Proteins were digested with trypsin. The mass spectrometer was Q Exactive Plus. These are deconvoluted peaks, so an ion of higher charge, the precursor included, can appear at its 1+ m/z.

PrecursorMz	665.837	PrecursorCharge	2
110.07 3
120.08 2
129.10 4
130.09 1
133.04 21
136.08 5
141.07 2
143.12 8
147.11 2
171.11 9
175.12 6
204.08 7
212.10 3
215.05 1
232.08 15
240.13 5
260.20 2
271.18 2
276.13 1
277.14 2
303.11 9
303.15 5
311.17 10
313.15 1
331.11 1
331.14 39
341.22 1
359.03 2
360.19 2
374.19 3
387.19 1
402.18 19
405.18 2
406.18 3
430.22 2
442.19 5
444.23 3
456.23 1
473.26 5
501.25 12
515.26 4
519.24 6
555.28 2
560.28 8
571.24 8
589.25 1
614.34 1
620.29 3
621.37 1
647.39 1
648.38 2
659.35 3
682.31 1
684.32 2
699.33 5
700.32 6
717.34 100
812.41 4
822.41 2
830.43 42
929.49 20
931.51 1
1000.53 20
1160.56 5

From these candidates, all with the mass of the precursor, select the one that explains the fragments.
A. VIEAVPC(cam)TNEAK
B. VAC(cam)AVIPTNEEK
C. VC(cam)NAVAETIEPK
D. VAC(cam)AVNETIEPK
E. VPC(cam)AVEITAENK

Candidate B. Matched b and y ions stand at 1 for A, 13 for B, 1 for C, 9 for D and 1 for E.

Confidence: 0.99
Fragment assignments:
mz,ion
717.34,y6
830.43,y7
331.14,b3
133.04,C(cam) immonium
929.49,y8
1000.53,y9
402.18,b4
232.08,AC(cam) internal
501.25,b5
303.11,AC(cam)A internal
171.11,b2
143.12,a2
571.24,PTNEE internal
204.08,AC(cam)-CO internal
519.24,y4
700.32,y6-NH3
442.19,PTNE internal
1160.56,y10
699.33,y6-H2O
473.26,a5
303.15,a3
129.10,y1-H2O
812.41,y7-H2O
374.19,a4
444.23,C(cam)AVI internal
620.29,y5
147.11,y1
387.19,y3-H2O
614.34,b6
130.09,y1-NH3